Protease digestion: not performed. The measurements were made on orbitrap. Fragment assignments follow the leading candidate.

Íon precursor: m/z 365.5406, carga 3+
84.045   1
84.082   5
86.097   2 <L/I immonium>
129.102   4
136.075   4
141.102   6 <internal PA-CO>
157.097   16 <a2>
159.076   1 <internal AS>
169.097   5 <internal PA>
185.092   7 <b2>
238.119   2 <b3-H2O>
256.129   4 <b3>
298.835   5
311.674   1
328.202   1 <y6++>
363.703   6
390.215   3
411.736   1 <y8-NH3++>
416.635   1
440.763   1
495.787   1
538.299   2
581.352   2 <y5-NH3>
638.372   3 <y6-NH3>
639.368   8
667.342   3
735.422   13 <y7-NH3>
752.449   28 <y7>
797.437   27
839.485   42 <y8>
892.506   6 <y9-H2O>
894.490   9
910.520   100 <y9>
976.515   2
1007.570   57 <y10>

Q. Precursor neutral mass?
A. 1093.600 Da. Working: subtract the proton mass 1.00728 from the m/z, then multiply by 3.

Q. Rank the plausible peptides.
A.
* SPASPGPGRRL | 0.99